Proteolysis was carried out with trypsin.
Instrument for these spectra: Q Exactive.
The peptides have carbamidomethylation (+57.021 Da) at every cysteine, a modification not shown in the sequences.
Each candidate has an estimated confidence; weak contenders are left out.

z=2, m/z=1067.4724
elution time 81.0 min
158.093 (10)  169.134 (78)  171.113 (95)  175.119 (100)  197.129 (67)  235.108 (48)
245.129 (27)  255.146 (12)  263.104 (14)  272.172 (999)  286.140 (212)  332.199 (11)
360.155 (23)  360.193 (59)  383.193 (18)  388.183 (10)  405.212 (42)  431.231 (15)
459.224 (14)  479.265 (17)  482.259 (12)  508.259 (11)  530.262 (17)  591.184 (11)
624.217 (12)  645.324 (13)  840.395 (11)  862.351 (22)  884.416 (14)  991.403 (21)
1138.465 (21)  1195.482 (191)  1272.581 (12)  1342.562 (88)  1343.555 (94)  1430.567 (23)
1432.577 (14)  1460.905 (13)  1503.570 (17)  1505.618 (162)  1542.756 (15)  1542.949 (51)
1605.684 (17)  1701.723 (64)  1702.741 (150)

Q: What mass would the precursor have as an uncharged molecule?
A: Take the m/z, subtract 1.00728, multiply what remains by 2, and you get 2132.930 Da.

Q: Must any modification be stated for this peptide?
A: None to report.

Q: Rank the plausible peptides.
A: AVDFPVYFGFECEWDPR (confidence 99%)

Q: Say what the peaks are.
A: 175.119 = y1, 272.172 = y2, 862.351 = y6, 991.403 = y7, 1138.465 = y8, 1195.482 = y9, 1342.562 = y10, 1505.618 = y11, 171.113 = b2, 286.140 = b3, 530.262 = b5, 158.093 = y1-NH3, 255.146 = y2-NH3, 169.134 = int. PV-CO, 197.129 = int. PV, 235.108 = int. DF-CO, 245.129 = int. FP, 263.104 = int. DF, 360.155 = int. DFP, 360.193 = int. PVY, 459.224 = int. VDFP, 591.184 = int. CEWD, 1343.555 = y10 iso1